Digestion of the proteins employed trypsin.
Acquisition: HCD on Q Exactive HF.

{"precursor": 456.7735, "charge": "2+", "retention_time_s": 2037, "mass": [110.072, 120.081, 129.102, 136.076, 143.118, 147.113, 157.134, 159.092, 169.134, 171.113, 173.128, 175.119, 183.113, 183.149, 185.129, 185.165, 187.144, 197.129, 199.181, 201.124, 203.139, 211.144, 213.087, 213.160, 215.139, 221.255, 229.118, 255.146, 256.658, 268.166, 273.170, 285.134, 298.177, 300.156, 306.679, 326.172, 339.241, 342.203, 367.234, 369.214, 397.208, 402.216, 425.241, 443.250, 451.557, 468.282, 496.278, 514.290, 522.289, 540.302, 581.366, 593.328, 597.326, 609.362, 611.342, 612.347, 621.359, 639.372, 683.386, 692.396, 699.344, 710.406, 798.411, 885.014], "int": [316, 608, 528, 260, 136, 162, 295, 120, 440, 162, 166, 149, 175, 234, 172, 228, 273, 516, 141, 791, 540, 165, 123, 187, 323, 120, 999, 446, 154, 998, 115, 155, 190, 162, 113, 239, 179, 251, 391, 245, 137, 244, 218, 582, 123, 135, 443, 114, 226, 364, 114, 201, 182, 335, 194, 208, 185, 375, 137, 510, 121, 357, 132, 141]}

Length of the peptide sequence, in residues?
Residue count: 9.

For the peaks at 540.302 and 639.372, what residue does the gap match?
The gap is 99.070, which matches valine (V), residue mass 99.068.

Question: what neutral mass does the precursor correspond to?
The calculation (m/z − 1.00728) × 2 returns 911.532 Da.

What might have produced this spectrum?
VELTPVAIA (confidence 99%)

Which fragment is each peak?
y2 = 203.139; b2 = 229.118; b3 = 342.203; b4 = 443.250; b5 = 540.302; b6 = 639.372; b7 = 710.406; y2-H2O = 185.129; b4-H2O = 425.241; b5-H2O = 522.289; b6-H2O = 621.359; b7-H2O = 692.396; a2 = 201.124; int(PVA) = 268.166; int(TPV) = 298.177; int(TPVA) = 369.214

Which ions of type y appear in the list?
y2.

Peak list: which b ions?
b2, b3, b4, b5, b6 and b7.

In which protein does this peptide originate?
Glutathione reductase (GLR1, P41921), residues 339 to 347.

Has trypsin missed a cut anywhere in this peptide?
There are none.